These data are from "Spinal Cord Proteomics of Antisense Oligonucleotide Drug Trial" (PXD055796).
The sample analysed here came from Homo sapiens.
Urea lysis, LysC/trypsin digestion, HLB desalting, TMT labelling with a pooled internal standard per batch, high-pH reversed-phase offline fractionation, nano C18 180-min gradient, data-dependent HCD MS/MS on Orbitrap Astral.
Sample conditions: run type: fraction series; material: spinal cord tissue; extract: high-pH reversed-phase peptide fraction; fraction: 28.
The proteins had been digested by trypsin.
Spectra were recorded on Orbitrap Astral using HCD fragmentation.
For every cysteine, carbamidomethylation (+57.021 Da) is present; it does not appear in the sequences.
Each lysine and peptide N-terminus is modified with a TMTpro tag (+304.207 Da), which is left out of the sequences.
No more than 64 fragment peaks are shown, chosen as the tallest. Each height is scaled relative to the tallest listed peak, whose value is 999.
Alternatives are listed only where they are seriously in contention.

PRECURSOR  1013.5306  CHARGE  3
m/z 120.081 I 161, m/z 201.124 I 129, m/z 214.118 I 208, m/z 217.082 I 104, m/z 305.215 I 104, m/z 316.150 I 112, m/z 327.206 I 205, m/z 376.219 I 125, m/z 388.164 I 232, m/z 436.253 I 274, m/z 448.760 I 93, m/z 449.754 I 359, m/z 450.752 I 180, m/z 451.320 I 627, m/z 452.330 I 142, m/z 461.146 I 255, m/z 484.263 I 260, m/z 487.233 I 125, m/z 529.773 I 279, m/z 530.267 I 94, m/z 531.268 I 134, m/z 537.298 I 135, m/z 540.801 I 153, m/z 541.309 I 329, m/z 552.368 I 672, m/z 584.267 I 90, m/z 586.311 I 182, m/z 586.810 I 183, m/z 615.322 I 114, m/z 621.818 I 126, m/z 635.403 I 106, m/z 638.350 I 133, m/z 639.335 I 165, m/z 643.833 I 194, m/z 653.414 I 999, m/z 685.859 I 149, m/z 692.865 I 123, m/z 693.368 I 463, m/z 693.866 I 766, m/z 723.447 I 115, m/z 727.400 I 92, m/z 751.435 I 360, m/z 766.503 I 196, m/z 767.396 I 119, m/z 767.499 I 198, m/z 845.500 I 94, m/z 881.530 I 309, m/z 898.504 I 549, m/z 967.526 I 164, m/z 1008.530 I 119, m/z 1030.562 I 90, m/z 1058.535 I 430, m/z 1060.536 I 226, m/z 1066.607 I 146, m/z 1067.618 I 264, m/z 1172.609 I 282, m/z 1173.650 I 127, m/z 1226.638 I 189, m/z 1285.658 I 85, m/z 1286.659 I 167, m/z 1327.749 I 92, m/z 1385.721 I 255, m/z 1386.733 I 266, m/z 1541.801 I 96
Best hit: MTTLFCINVLSEVCGQDITTK
ID confidence: 99%
Mods: only the fixed ones; Chemical formula: C119[13C]14H222N28[15N]4O41S3; Error: -2.8 ppm; Protein match: Serine/threonine-protein phosphatase 2A 65 kDa regulatory subunit A alpha isoform (PPP2R1A, P30153); Order not shown by the fragments: I7-N8, V9-V13, G15-Q16
Ions assigned:
m/z 120.081 I 161 <immonium F>, m/z 201.124 I 129 <?>, m/z 214.118 I 208 <?>, m/z 217.082 I 104 <?>, m/z 305.215 I 104 <cleaved tag>, m/z 316.150 I 112 <internal SEV>, m/z 327.206 I 205 <?>, m/z 376.219 I 125 <?>, m/z 388.164 I 232 <internal CIN>, m/z 436.253 I 274 <b1+>, m/z 448.760 I 93 <?>, m/z 449.754 I 359 <?>, m/z 450.752 I 180 <?>, m/z 451.320 I 627 <y1+>, m/z 452.330 I 142 <?>, m/z 461.146 I 255 <internal CGQD>, m/z 484.263 I 260 <?>, m/z 487.233 I 125 <internal CINV>, m/z 529.773 I 279 <?>, m/z 530.267 I 94 <?>, m/z 531.268 I 134 <?>, m/z 537.298 I 135 <b2+>, m/z 540.801 I 153 <?>, m/z 541.309 I 329 <?>, m/z 552.368 I 672 <y2+>, m/z 584.267 I 90 <?>, m/z 586.311 I 182 <?>, m/z 586.810 I 183 <?>, m/z 615.322 I 114 <?>, m/z 621.818 I 126 <?>, m/z 635.403 I 106 <y3-H2O+>, m/z 638.350 I 133 <b3+>, m/z 639.335 I 165 <?>, m/z 643.833 I 194 <?>, m/z 653.414 I 999 <y3+>, m/z 685.859 I 149 <?>, m/z 692.865 I 123 <?>, m/z 693.368 I 463 <?>, m/z 693.866 I 766 <?>, m/z 723.447 I 115 <?>, m/z 727.400 I 92 <?>, m/z 751.435 I 360 <b4+>, m/z 766.503 I 196 <y4+>, m/z 767.396 I 119 <?>, m/z 767.499 I 198 <?>, m/z 845.500 I 94 <?>, m/z 881.530 I 309 <y5+>, m/z 898.504 I 549 <b5+>, m/z 967.526 I 164 <?>, m/z 1008.530 I 119 <?>, m/z 1030.562 I 90 <?>, m/z 1058.535 I 430 <b6+>, m/z 1060.536 I 226 <?>, m/z 1066.607 I 146 <y7+>, m/z 1067.618 I 264 <?>, m/z 1172.609 I 282 <?>, m/z 1173.650 I 127 <?>, m/z 1226.638 I 189 <y8+>, m/z 1285.658 I 85 <b8+>, m/z 1286.659 I 167 <?>, m/z 1327.749 I 92 <?>, m/z 1385.721 I 255 <?>, m/z 1386.733 I 266 <?>, m/z 1541.801 I 96 <?>